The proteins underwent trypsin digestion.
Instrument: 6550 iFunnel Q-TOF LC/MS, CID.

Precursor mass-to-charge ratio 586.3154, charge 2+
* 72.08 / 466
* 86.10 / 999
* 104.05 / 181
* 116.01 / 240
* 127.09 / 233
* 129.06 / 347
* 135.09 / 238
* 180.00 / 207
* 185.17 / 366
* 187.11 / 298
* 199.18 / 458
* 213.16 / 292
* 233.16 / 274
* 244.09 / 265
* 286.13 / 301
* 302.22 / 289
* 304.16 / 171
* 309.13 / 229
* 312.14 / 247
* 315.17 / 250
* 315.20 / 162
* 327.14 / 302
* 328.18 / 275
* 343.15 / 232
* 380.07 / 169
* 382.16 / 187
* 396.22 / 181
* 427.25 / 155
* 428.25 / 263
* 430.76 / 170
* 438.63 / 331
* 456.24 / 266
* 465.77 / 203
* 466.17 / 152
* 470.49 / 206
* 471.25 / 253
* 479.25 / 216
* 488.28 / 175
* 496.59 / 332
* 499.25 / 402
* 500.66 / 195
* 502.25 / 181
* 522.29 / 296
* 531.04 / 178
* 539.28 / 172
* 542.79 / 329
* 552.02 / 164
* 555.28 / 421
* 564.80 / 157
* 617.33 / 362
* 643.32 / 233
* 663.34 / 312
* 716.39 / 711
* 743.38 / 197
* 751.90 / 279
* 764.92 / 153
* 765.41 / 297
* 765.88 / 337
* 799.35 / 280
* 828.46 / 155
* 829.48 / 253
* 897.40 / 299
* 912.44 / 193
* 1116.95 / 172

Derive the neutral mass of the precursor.
Using (m/z − 1.00728) × 2, the mass is 1170.616 Da.

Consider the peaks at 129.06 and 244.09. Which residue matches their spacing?
Gap: 115.03 | Match: aspartate (D) | Residue mass: 115.03

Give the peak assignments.
86.10 imm. L/I; 716.39 y6; 72.08 imm. V; 617.33 y5; 129.06 b2; 522.29 y9(2+); 328.18 int DVL; 456.24 b5; 244.09 b3; 428.25 a5; 471.25 y4-17; 829.48 y7; 488.28 y4; 304.16 y2; 427.25 int DVLV

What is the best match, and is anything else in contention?
GADVLVEALER
P(correct): 90%
Next best: n/a